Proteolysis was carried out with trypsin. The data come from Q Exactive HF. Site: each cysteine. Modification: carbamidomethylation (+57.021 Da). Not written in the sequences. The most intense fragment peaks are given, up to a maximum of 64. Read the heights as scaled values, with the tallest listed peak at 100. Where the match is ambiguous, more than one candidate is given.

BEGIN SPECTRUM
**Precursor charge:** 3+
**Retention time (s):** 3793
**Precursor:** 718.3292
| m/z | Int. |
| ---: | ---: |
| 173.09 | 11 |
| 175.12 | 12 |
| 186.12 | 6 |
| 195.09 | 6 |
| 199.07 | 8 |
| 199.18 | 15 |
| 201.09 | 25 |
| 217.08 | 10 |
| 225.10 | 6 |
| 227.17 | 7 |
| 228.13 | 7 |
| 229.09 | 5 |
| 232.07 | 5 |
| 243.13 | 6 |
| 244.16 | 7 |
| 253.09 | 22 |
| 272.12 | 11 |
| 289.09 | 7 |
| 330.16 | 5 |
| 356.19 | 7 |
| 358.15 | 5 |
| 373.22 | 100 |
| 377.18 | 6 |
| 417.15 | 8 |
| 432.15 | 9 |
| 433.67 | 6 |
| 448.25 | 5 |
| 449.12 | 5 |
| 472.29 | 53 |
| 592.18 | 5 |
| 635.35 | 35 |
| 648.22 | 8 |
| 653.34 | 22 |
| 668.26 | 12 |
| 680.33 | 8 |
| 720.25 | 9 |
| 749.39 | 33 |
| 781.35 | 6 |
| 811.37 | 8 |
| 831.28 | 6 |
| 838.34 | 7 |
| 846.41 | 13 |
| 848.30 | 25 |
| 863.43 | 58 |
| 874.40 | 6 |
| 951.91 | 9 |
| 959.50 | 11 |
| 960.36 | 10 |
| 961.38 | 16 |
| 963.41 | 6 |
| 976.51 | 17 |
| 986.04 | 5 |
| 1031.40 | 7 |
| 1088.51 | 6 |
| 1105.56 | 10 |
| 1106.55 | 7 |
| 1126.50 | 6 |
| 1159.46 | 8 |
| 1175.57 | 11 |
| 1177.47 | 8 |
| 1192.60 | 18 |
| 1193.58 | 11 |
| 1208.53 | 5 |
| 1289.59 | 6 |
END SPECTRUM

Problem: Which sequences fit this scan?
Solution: AEACCQQLSELNNYVPTR
ID confidence: very high, 99%

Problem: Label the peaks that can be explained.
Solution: 175.12 = y1, 373.22 = y3, 472.29 = y4, 635.35 = y5, 749.39 = y6, 863.43 = y7, 976.51 = y8, 1105.56 = y9, 1192.60 = y10, 653.34 = y11^2, 201.09 = b2, 272.12 = b3, 432.15 = b4, 592.18 = b5, 720.25 = b6, 848.30 = b7, 961.38 = b8, 356.19 = y3-17, 228.13 = y4-17^2, 846.41 = y7-17, 959.50 = y8-17, 1175.57 = y10-17, 831.28 = b7-17, 173.09 = a2, 199.07 = internal SE-18, 217.08 = internal SE, 229.09 = internal NN, 232.07 = internal AC, 243.13 = internal EL, 289.09 = internal CQ, 330.16 = internal LSE, 377.18 = internal NYV, 417.15 = internal CQQ, 449.12 = internal CCQ